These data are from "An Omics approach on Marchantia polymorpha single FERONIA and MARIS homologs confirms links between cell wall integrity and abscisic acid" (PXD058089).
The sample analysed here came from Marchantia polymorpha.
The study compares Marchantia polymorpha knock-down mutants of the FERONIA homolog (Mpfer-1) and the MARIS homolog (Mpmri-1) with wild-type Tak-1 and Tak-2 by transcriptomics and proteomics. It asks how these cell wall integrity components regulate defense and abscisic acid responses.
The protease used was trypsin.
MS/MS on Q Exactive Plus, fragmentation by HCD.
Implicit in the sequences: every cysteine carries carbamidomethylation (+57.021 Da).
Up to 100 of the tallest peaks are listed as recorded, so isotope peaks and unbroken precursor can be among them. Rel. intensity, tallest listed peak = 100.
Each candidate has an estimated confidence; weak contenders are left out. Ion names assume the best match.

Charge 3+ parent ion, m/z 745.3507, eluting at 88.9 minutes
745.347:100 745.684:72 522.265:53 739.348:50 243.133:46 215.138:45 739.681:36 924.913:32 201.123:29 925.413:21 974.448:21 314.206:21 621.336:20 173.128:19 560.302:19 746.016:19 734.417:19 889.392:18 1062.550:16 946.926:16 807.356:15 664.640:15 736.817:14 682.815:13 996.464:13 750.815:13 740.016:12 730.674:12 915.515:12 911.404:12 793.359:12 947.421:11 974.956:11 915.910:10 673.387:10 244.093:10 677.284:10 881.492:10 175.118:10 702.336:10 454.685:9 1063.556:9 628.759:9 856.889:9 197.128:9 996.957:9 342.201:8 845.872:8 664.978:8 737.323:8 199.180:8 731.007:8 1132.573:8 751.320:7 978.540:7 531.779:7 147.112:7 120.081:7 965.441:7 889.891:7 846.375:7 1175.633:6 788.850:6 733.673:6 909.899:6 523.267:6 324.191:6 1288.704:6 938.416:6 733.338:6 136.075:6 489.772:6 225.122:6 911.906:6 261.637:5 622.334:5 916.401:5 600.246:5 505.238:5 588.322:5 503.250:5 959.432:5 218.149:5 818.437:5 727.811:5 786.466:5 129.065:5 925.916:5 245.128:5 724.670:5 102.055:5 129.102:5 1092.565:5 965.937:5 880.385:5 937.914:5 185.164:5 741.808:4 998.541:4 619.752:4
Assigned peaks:
* 102.055 = a1
* 120.081 = immonium F
* 136.075 = immonium Y
* 175.118 = y1
* 197.128 = int VP
* 215.138 = a2
* 225.122 = b2-H2O
* 243.133 = b2
* 245.128 = int PF
* 261.637 = y4++
* 314.206 = a3
* 324.191 = b3-H2O
* 342.201 = b3
* 489.772 = y8++
* 505.238 = y4-NH3
* 522.265 = y4
* 523.267 = y4 iso1
* 621.336 = y5
* 622.334 = y5 iso1
* 664.640 = y19+++
* 664.978 = y19+++ iso1
* 702.336 = y20+++
* 734.417 = y6
* 739.348 = precursor-H2O+++
* 739.681 = precursor-H2O+++ iso1
* 740.016 = precursor-H2O+++ iso2
* 745.347 = precursor+++
* 745.684 = precursor+++ iso1
* 746.016 = precursor+++ iso2
* 788.850 = y14++
* 881.492 = y7
* 911.404 = y17++
* 911.906 = y17++ iso1
* 937.914 = y18-H2O++
* 938.416 = y18-NH3++
* 946.926 = y18++
* 947.421 = y18++ iso1
* 978.540 = y8
* 996.464 = y19++
* 996.957 = y19++ iso1
* 1092.565 = y10
Interpretation: ELVASGTPDSFGGPFLVPSYR, carrying a calcium ion in place of two protons (+37.947 Da) at an undetermined site [90%]
From protein: 33 kDa subunit of oxygen evolving system of photosystem II (AXG93_4295s1910, A0A176WD99)
Residues: 214-234
Organism: Marchantia polymorpha